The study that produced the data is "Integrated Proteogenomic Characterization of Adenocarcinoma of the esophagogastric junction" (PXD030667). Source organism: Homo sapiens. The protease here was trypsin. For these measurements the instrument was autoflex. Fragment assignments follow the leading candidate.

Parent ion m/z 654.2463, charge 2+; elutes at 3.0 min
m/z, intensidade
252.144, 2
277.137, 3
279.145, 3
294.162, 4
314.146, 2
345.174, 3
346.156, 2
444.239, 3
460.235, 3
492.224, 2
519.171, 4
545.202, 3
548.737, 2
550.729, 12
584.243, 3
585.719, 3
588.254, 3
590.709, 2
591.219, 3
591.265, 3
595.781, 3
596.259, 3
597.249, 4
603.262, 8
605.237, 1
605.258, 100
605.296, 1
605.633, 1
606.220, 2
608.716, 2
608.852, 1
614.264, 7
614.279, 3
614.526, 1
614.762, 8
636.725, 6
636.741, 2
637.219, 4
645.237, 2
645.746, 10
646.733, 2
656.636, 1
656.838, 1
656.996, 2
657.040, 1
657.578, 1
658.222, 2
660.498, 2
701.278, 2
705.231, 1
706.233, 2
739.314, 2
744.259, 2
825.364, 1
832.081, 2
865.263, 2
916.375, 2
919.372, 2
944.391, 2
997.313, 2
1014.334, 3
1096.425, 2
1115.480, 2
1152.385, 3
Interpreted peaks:
ion	m/z
y6	603.262
y9 +S[+79.9663]ED	1014.334
y10^2 +R	585.719
b2 +HR	294.162
b5 +S[+79.9663]ED	705.231
b6 +C[+57.0215]	865.263
y9-NH3	997.313
b2-NH3	277.137
b4-H3PO4	492.224
p-H3PO4^2	605.258
p-H2O^2	645.237
Assignment: HRS[+79.9663]EDC[+57.0215]GGGPR - 99%
Modified residues: phosphorylation on S3 and carbamidomethylation on C6
Calculated monoisotopic mass: 1306.4874 Da
Error: -7.1 ppm
Explained intensity: 46%
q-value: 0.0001
Protein match: Transcription factor 20 (TCF20, Q9UGU0)
Location: 1790-1800
Species: Homo sapiens
Neutral mass: 1306.478 Da
Residues the ladder does not order: S3-D5, G7-R11